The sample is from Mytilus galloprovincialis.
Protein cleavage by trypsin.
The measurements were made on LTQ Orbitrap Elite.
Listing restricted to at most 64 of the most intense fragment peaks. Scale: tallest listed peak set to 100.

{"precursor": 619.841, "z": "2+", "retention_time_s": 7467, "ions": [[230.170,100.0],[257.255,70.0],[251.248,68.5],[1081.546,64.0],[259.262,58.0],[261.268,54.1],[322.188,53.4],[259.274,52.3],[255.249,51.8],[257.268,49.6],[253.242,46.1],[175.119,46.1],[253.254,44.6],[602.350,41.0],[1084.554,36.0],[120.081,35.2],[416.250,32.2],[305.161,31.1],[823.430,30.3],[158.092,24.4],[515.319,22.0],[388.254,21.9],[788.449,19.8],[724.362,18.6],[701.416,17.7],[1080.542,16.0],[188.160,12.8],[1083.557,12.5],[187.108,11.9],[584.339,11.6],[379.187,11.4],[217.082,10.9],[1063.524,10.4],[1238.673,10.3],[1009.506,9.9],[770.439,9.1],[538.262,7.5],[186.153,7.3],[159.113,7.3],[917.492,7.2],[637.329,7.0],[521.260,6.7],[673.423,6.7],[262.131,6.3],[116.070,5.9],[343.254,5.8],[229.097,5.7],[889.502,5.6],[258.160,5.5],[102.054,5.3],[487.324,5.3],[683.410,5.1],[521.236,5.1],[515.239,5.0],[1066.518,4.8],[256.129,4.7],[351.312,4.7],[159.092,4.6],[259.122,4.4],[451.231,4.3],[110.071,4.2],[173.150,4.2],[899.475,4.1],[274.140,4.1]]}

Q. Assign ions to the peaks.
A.
| m/z | ion |
|---|---|
| 175.119 | y1+ +R |
| 322.188 | y2+ +F |
| 451.231 | y3+ +E |
| 538.262 | y4+ +S |
| 637.329 | y5+ +V |
| 724.362 | y6+ +S |
| 823.430 | y7+ +V |
| 416.250 | b1+ +[TMT6plex]-W |
| 515.319 | b2+ +V |
| 602.350 | b3+ +S |
| 701.416 | b4+ +V |
| 788.449 | b5+ +S |
| 917.492 | b6+ +E |
| 158.092 | y1-NH3+ |
| 305.161 | y2-NH3+ |
| 521.236 | y4-NH3+ |
| 584.339 | b3-H2O+ |
| 683.410 | b4-H2O+ |
| 770.439 | b5-H2O+ |
| 899.475 | b6-H2O+ |
| 388.254 | a1+ |
| 487.324 | a2+ |
| 673.423 | a4+ |
| 889.502 | a6+ |
| 1238.673 | precursor+ |
| 256.129 | int SVS-H2O |
| 274.140 | int SVS |
| 102.054 | immonium E |
| 120.081 | immonium F |
| 159.092 | immonium W |
| 230.170 | whole tag |

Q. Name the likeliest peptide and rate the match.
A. [TMT6plex]-WVSVSEFR
Match confidence: firm

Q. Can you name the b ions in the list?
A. b1, b2, b3, b4, b5 and b6.

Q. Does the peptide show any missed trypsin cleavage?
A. The peptide contains none.